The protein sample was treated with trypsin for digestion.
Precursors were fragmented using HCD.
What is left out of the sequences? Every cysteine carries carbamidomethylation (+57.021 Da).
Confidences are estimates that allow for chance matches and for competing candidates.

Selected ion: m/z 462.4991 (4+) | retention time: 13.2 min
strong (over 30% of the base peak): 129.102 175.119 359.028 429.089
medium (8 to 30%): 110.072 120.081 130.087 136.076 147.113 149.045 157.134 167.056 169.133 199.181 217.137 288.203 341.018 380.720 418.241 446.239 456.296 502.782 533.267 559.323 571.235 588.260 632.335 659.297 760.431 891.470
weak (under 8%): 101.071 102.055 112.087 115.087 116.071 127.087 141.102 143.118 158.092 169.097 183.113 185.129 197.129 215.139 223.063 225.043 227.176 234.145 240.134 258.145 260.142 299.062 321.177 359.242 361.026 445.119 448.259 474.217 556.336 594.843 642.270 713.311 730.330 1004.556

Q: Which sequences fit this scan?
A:
* KETDNAAIIMKVDKDR	near certain, 99%

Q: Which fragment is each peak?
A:
- 102.055: imm E
- 112.087: imm R-NH3
- 158.092: y1-NH3
- 175.119: y1
- 240.134: b2-H2O
- 258.145: b2
- 380.720: y6 2+
- 418.241: y3
- 446.239: y7 2+
- 474.217: b4
- 502.782: y8 2+
- 533.267: y4
- 559.323: y9 2+
- 571.235: b5-NH3
- 588.260: b5
- 594.843: y10 2+
- 632.335: y5
- 642.270: b6-NH3
- 659.297: b6
- 713.311: b7-NH3
- 730.330: b7
- 760.431: y6
- 891.470: y7
- 1004.556: y8

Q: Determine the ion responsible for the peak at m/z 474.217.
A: The ion observed at m/z 474.217 is b4. It represents the first 4 residues (KETD), charge 1+.

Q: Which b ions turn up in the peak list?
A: b2, b4, b5, b6 and b7.